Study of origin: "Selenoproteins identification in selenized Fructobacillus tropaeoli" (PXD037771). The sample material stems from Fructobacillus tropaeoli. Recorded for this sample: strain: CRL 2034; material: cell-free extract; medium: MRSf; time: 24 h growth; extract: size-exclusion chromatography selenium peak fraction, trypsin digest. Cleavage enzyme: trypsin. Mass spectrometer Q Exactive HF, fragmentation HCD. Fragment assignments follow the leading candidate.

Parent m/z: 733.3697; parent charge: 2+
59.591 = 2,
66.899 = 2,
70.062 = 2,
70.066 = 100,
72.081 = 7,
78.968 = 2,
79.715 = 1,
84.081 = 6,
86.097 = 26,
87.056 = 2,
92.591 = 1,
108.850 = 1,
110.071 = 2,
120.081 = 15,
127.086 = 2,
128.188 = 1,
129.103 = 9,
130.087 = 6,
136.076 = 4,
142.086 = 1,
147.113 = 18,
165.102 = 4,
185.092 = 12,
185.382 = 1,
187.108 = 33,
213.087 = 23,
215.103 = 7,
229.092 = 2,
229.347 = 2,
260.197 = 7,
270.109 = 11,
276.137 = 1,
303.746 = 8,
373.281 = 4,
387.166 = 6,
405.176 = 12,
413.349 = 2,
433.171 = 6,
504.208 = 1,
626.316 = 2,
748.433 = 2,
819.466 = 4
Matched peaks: 70.066 -> Imm-P | 72.081 -> Imm-V | 84.081 -> Imm-K-NH3 | 86.097 -> Imm-L/I | 87.056 -> Imm-N | 120.081 -> Imm-F | 129.103 -> y1-H2O | 130.087 -> y1-NH3 | 136.076 -> Imm-Y | 147.113 -> y1 | 185.092 -> internal PD-CO | 187.108 -> a2 | 213.087 -> internal PD | 215.103 -> b2 | 229.092 -> internal NN | 260.197 -> y2 | 270.109 -> internal PDG | 373.281 -> y3 | 433.171 -> internal PDGY | 504.208 -> internal PDGYA | 626.316 -> y11++ | 748.433 -> y6 | 819.466 -> y7
Best candidate: DVPDGYANNFLIK
Reliability: 0.99
Other candidates: nothing close
Formula: C67H100N16O21
Calculated monoisotopic mass: 1464.7249 Da
Error: -0.0 ppm
Matched intensity: 85%
Cleavages seen: 6 of 12
Source protein: Large ribosomal subunit protein bL9 (rplI, A0A3F3H158)
Location: 20-32